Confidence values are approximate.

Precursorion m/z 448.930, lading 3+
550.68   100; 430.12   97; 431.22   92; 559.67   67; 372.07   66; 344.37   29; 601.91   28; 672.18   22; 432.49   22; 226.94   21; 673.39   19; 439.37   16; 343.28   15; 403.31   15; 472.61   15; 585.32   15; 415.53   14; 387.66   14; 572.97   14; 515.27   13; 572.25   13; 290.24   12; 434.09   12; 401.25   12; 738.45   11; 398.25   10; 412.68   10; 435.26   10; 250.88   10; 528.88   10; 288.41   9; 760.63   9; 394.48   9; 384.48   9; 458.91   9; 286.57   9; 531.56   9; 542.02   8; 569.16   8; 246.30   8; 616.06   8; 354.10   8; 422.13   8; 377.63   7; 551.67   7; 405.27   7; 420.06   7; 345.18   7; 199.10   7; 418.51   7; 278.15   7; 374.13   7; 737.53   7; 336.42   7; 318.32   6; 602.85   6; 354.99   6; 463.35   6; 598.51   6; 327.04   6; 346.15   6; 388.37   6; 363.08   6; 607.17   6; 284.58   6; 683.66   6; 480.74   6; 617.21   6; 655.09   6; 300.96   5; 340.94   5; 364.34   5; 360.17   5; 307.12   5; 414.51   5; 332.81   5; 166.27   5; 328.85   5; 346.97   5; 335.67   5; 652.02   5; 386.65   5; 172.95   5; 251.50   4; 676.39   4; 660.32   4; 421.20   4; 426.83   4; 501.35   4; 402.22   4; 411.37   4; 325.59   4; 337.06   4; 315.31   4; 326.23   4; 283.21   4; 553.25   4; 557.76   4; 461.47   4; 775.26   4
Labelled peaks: 226.94 is b2, 372.07 is b7++, 401.25 is y3, 402.22 is y3 isotope, 415.53 is b8++, 472.61 is b9++, 515.27 is y4, 550.68 is y10-H2O++, 559.67 is y10++, 572.97 is b5, 672.18 is b6
Proposed peptides:
1. IIVSC(cam)VASNILR	confident
Modified residues: carbamidomethylation on C5
Elemental formula: C58H105N17O17S
Matched intensity: 28%
Source protein: Ribonuclease J (rnj, A0A2T5IRE2)
Residues: 223-234
Observed mass: 1343.768 Da
Order taken from the database: V3-C5, I10-R12

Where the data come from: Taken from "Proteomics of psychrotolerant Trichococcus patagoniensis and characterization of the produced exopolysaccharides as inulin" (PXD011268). Sample organism: Trichococcus patagoniensis. The sample: strain: DSM 18806T; material: cells; treatment: growth at 30 °C; extract: French press lysate, in-gel tryptic digest; fraction: gel slice a. Protein cleavage by trypsin. Instrument used: LTQ Orbitrap. Fragmentation used: CID. The fragment scans are low resolution (about ±0.5 m/z).